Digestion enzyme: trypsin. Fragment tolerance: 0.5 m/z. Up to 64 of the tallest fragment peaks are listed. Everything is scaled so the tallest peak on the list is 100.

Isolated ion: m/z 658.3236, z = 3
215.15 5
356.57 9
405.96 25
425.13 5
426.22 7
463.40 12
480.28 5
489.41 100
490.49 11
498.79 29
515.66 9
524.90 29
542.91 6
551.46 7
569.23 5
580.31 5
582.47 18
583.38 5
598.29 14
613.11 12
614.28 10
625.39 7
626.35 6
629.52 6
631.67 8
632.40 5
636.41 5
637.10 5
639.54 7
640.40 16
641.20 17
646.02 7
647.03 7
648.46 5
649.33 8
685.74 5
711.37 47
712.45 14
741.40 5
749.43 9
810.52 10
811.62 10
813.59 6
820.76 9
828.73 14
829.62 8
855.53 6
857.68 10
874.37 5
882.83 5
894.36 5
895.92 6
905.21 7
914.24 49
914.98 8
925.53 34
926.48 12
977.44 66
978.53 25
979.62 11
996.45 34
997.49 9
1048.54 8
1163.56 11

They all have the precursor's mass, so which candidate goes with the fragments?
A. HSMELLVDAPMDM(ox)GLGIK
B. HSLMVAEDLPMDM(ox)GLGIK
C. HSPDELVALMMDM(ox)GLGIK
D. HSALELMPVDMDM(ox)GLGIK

A fits best. Number of matched b and y ions: 21 for A, 10 for B, 7 for C and 7 for D.

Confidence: good
Lower-ranked matches: HSMELLVDAPM(ox)DMGLGIK, speculative
Assignments (top candidate):
* 489.41 = y(9) 2+
* 977.44 = y(9)
* 914.24 = b(17) 2+
* 711.37 = b(6)
* 996.45 = b(9)
* 925.53 = b(8)
* 524.90 = y(10) 2+
* 498.79 = b(9) 2+
* 405.96 = b(7) 2+
* 582.47 = y(11) 2+
* 598.29 = b(5)
* 712.45 = b(6) 13C
* 828.73 = b(15) 2+
* 463.40 = b(8) 2+
* 926.48 = b(8) 13C
* 613.11 = b(11) 2+
* 1163.56 = y(11)
* 810.52 = b(7)
* 857.68 = b(16) 2+
* 749.43 = y(7)
* 997.49 = b(9) 13C
* 631.67 = y(12) 2+
* 1048.54 = y(10)
* 480.28 = y(9)-H2O 2+
* 580.31 = b(5)-H2O